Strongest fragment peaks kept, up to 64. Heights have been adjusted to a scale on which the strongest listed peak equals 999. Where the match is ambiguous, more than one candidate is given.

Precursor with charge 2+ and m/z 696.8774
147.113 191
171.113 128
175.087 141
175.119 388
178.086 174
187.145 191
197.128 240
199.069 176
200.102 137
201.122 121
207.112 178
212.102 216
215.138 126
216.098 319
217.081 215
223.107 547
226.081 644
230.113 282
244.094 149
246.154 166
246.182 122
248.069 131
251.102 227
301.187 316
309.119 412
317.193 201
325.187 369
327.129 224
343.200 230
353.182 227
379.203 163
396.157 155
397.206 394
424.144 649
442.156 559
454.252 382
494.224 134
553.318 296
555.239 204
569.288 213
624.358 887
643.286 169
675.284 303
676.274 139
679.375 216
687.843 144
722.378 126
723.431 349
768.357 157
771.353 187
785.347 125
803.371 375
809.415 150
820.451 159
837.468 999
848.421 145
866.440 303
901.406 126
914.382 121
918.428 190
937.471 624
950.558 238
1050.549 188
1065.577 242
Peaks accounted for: {"y1": 147.113, "a2": 187.145, "b2-H2O": 197.128, "b2": 215.138, "y2": 246.182, "b3-H2O": 325.187, "b3": 343.200, "y6-NH3(2+)": 353.182, "y6": 722.378, "y7": 809.415, "y8-H2O": 848.421, "y8": 866.440, "y9": 937.471, "y10": 1050.549}
Call: LTQLAGSFNSQVK - firm, 99%
Modifications: none; Molecular formula: C61H101N17O20; Calculated mass: 1391.7409 Da; Precursor mass error: -0.5 ppm; Backbone bonds with an ion: 8 of 12; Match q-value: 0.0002

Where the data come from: The sample was obtained from Cupriavidus metallidurans CH34. The sample: medium: Tris-buffered mineral salt medium with sodium gluconate. Cleaved with trypsin. Fragment spectra were generated by HCD and measured on Orbitrap Exploris 480.